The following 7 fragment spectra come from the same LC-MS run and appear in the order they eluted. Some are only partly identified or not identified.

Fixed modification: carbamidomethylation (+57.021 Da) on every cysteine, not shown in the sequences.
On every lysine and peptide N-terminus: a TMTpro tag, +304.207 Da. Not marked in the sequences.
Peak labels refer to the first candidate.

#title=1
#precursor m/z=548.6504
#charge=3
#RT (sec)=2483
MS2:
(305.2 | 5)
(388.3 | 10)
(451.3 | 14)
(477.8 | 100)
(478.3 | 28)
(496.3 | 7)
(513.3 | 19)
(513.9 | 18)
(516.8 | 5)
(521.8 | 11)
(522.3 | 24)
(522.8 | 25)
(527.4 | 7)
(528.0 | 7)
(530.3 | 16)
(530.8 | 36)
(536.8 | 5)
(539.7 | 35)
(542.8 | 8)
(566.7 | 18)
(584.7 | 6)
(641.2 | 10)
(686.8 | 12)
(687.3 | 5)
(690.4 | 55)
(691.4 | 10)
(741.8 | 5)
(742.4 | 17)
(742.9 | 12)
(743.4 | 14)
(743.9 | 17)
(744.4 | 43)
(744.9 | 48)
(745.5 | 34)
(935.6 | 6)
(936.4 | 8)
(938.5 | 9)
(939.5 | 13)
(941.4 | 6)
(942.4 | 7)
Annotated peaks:
y(5)²⁺	477.8
b(4)	690.4
b(7)²⁺	686.8
parent-H2O³⁺	542.8
b(4) M+1	691.4
What it could be:
1) QAADYSKPR 0.90
Chemical formula: C60[13C]14H120N16[15N]4O21; Share of listed intensity explained: 25%; Bonds covered: 2 of 8; Source protein: Cys-tRNA(Pro) deacylase YbaK (KY5_4088c, A0A291QC71); Location: 98-106; Measured neutral mass: 1642.929 Da

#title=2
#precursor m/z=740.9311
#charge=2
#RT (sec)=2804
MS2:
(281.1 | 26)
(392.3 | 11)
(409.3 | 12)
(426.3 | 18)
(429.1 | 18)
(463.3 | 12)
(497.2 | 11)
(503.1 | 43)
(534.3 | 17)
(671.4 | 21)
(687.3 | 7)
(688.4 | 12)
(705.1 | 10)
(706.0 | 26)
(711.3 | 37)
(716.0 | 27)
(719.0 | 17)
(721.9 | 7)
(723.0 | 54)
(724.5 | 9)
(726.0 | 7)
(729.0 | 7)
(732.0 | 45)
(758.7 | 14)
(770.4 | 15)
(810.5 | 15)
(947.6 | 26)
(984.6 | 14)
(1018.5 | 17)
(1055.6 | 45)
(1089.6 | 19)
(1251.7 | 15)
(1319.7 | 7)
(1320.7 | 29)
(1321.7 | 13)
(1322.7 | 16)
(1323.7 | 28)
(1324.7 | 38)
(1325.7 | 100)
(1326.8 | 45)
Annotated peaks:
y(4)	426.3
y(5)	497.2
y(7)	711.3
y(8)	810.5
y(9)	947.6
y(10)	1018.5
y(11)	1089.6
b(1)	392.3
b(2)	463.3
b(3)	534.3
b(4)	671.4
b(5)	770.4
b(7)	984.6
b(8)	1055.6
y(4)-NH3	409.3
parent-H2O²⁺	732.0
What it could be:
1) SAAHVTLAPGPR 0.99
Chemical formula: C59[13C]7H110N18[15N]2O18; Share of listed intensity explained: 37%; Bonds covered: 7 of 11; Source protein: DUF676 domain-containing protein (KY5_3666, A0A291QB45); Location: 21-32; Measured neutral mass: 1479.848 Da

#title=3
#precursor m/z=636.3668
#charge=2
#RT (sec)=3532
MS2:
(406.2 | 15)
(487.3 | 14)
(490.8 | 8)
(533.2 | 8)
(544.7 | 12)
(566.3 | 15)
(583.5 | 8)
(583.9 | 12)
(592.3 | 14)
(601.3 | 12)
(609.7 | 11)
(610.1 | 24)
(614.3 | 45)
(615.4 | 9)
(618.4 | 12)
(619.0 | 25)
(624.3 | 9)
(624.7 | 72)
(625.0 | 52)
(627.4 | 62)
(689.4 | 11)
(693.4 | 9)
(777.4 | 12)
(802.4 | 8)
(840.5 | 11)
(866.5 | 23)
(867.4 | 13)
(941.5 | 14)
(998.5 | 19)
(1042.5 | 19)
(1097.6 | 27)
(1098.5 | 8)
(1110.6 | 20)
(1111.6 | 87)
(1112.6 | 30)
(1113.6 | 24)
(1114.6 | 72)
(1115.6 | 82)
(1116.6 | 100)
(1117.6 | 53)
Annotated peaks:
y(8)	866.5
b(1)	406.2
b(3)	592.3
b(4)	693.4
b(5)	840.5
b(6)	941.5
b(7)	998.5
b(8)	1097.6
parent-H2O²⁺	627.4
y(8) M+1	867.4
b(8) M+1	1098.5
What it could be:
1) TSVTFTGVR 0.90
Chemical formula: C50[13C]7H95N13[15N]2O17; Share of listed intensity explained: 20%; Bonds covered: 7 of 8; Measured neutral mass: 1270.719 Da

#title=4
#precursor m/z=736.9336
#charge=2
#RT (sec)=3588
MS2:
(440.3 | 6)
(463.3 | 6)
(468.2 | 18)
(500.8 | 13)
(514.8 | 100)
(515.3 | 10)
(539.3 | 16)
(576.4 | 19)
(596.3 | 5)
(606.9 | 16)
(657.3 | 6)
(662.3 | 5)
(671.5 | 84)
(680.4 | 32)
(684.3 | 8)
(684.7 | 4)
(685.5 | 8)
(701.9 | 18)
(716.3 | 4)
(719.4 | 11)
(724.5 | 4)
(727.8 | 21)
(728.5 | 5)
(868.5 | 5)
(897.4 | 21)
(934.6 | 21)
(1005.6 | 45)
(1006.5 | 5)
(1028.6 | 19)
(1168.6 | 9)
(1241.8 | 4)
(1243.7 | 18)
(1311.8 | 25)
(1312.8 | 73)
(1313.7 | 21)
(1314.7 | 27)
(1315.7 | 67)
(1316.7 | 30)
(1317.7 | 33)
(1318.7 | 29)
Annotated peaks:
y(5)	897.4
b(2)	463.3
b(3)	576.4
y(5)-H2O²⁺	440.3
parent-H2O²⁺	727.8
What it could be:
1) SAIPDYAK 0.70
2) SALPDYAK 0.15
Mass alone cannot separate the I and L versions.
Measured neutral mass: 1471.853 Da

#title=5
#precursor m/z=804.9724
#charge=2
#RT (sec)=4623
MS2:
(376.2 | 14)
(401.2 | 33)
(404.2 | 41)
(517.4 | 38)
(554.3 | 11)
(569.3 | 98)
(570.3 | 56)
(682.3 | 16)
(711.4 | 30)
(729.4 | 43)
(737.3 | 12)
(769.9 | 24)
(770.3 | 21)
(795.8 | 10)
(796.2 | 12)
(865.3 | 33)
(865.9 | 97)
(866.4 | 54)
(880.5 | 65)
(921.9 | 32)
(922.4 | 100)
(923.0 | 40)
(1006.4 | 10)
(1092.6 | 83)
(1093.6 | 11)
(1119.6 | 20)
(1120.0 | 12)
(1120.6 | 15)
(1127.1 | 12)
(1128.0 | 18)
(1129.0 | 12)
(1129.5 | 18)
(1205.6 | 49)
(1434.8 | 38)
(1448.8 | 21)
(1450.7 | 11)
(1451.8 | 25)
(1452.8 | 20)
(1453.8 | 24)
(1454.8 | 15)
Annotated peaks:
y(8)	880.5
y(10)	1092.6
y(11)	1205.6
b(1)	404.2
b(2)	517.4
b(4)	729.4
b(8)²⁺	554.3
b(11)	1434.8
b(4)-H2O	711.4
a(1)	376.2
parent-H2O²⁺	796.2
y(10) M+1	1093.6
What it could be:
1) VIPDGLHAIVDR 0.90
Chemical formula: C66[13C]7H122N18[15N]2O20; Share of listed intensity explained: 34%; Bonds covered: 5 of 11; Source protein: Phosphoribosylformylglycinamidine cyclo-ligase (purM, A0A291QBQ2); Location: 266-277; Measured neutral mass: 1607.930 Da

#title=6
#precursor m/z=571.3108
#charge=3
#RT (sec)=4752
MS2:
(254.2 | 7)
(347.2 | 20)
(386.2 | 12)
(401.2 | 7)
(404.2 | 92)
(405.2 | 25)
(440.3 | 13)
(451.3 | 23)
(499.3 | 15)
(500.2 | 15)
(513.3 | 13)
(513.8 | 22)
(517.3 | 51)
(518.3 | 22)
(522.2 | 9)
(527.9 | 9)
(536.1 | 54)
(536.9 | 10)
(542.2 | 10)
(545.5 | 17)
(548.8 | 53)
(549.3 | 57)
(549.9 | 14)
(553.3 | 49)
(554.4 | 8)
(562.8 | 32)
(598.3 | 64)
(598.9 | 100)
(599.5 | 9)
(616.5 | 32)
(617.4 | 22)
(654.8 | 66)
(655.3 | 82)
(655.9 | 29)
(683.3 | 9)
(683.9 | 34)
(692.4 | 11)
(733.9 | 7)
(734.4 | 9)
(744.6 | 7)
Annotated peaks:
y(3)	347.2
y(4)	404.2
y(5)	517.3
y(6)	616.5
b(6)²⁺	513.3
b(7)²⁺	548.8
b(8)²⁺	598.3
b(9)²⁺	655.3
b(10)²⁺	683.3
b(11)²⁺	733.9
y(4)-H2O	386.2
y(5)-H2O	499.3
y(4) M+1	405.2
y(5) M+1	518.3
What it could be:
1) FDLSEEAVIGTAR 0.90
Chemical formula: C69[13C]7H123N17[15N]2O25; Share of listed intensity explained: 44%; Bonds covered: 6 of 12; Source protein: citrate synthase (unknown stereospecificity) (KY5_5965c, A0A291QHR0); Location: 169-181; Measured neutral mass: 1710.911 Da

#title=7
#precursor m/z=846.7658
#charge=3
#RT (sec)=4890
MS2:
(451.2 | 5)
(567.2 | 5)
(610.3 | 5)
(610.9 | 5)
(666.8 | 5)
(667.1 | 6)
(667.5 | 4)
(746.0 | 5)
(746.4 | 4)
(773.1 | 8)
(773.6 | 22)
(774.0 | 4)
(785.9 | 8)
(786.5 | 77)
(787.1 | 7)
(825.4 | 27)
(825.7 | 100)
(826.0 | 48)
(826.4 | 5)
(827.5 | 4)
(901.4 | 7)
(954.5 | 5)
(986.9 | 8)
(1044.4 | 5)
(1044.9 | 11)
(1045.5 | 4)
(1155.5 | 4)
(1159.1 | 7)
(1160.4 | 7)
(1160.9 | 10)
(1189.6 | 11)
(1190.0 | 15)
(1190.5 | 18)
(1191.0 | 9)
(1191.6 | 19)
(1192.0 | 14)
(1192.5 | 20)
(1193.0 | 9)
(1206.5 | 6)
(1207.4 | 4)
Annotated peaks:
y(3)	451.2
y(10)	1206.5
b(2)	567.2
b(5)²⁺	610.3
b(6)²⁺	666.8
b(8)²⁺	746.0
b(13)²⁺	1044.9
y(10)-NH3	1189.6
b(12)²⁺ or y(14)²⁺	986.9
y(10) M+1	1207.4
What it could be:
1) FDKGYISAYFATDM[+15.9949]ER 0.90
Chemical formula: C103[13C]14H174N22[15N]4O34S; Share of listed intensity explained: 12%; Bonds covered: 5 of 15; Measured neutral mass: 2537.276 Da

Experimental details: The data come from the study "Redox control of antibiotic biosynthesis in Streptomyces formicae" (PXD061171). organism=Streptomyces formicae. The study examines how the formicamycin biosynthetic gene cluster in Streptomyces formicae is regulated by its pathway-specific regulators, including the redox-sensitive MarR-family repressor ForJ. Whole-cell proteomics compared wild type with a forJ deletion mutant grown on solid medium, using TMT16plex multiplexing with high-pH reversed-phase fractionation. The sample: material: whole-cell biomass; medium: SFM agar; time: 5 days growth. Proteolysis: trypsin. Instrument: Orbitrap Eclipse; fragmentation: CID. The fragment scans are low resolution (about ±0.5 m/z).